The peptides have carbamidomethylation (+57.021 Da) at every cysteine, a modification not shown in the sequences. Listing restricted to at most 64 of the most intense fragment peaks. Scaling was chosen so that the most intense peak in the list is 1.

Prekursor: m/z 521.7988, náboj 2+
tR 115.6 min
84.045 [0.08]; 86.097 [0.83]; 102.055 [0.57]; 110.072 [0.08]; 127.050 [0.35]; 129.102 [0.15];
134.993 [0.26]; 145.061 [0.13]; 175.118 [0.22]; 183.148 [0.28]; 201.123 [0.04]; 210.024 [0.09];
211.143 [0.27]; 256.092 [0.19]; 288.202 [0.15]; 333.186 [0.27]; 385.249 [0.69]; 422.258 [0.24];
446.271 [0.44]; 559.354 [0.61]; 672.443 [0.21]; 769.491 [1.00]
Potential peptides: {"GSEPLLLSAR": "99%"}
PTMs: none
Monoisotopic mass: 1041.5819 Da
Neutral mass: 1041.583 Da
Stretches of unproven order: G1-S2, S8-A9
Fragment ions:
84.045 [0.08] "imm(E-H2O)"; 86.097 [0.83] "imm(L/I)"; 102.055 [0.57] "imm(E)"; 110.072 [0.08] "unassigned"; 127.050 [0.35] "b2-H2O"; 129.102 [0.15] "unassigned";
134.993 [0.26] "unassigned"; 145.061 [0.13] "b2"; 175.118 [0.22] "y1"; 183.148 [0.28] "internal PL-CO"; 201.123 [0.04] "internal LS"; 210.024 [0.09] "unassigned";
211.143 [0.27] "internal PL"; 256.092 [0.19] "b3-H2O"; 288.202 [0.15] "unassigned"; 333.186 [0.27] "y3"; 385.249 [0.69] "y7^2"; 422.258 [0.24] "unassigned";
446.271 [0.44] "y4"; 559.354 [0.61] "y5"; 672.443 [0.21] "y6"; 769.491 [1.00] "y7"

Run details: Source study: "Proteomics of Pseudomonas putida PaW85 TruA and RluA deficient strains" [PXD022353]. The sample analysed here came from Pseudomonas putida KT2440. Sample details: strain: PaW85 (KT2440 isogenic); material: whole cells; genotype: rluA deletion; medium: M9 glucose + casamino acids; time: mid-log phase. The digest was prepared with trypsin. Instrument used: LTQ Orbitrap XL.